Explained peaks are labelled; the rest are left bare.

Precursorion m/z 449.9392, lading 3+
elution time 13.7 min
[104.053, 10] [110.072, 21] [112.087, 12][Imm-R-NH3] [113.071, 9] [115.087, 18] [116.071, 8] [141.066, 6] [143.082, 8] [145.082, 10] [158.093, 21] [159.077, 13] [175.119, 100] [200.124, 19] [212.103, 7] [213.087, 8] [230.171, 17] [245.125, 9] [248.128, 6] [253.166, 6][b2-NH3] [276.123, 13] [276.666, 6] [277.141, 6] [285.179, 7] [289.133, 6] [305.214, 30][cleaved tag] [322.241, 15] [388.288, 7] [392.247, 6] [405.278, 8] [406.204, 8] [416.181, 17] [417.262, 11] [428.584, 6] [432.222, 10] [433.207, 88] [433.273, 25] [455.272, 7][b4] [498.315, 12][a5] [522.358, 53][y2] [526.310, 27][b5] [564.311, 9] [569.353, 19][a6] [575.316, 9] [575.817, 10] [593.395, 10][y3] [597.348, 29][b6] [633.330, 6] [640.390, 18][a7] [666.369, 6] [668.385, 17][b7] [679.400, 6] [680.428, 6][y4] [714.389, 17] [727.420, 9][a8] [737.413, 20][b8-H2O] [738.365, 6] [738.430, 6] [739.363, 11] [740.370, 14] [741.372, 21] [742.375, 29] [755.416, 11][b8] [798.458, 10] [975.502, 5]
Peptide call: LRGQAAASAAK(+304.21)
Conf.: secure, 99%
Alternatives: nothing close
Modifications: a TMTpro tag on K11 | Theoretical neutral mass: 1346.7955 Da | Matched intensity: 29% | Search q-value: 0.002 | Protein: Large ribosomal subunit protein uL2z (RPL8A, P46286) | Location: 246-256 | Organism: Arabidopsis thaliana | Precursor neutral mass: 1346.796 Da

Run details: The origin of the sample is Arabidopsis thaliana. Experimental condition: material: seedlings; medium: MS solid medium. Cleaved with trypsin. Acquisition: HCD on Q Exactive HF.